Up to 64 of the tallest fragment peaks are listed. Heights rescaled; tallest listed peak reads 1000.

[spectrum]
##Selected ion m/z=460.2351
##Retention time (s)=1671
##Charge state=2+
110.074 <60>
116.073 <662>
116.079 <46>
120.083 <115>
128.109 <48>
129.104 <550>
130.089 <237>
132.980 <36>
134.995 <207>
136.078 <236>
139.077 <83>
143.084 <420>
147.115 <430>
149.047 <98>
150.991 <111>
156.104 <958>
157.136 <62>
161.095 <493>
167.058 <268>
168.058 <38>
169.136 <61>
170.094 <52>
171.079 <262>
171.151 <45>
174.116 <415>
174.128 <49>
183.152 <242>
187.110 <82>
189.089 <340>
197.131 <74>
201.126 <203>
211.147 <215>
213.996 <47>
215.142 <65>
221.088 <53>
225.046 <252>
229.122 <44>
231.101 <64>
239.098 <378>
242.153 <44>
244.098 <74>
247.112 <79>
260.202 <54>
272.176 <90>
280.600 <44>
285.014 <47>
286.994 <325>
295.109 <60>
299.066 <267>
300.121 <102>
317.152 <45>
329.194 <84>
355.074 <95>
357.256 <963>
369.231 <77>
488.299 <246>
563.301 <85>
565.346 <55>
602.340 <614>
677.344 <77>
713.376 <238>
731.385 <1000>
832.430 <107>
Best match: STENMPIK
Match confidence: 0.99
Mods: none
Theoretical neutral mass: 918.4481 Da
Precursor mass error: +8.2 ppm
Explained intensity: 43%
Bond coverage: 7 of 7
From protein: Eukaryotic translation initiation factor 2 subunit 1 (EIF2S1, P05198)
Position in protein: 219-226
Protein's organism: Homo sapiens
Observed mass: 918.456 Da
Order not fixed by the main ion series: none
Annotation: 129.10 is y1-H2O | 130.09 is y1-NH3 | 147.12 is y1 | 161.10 is a2 | 171.08 is b2-H2O | 189.09 is b2 | 260.20 is y2 | 300.12 is b3-H2O | 357.26 is y3 | 488.30 is y4 | 602.34 is y5 | 713.38 is y6-H2O | 731.39 is y6 | 832.43 is y7

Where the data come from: The material is from Homo sapiens. Fragmentation mode: HCD.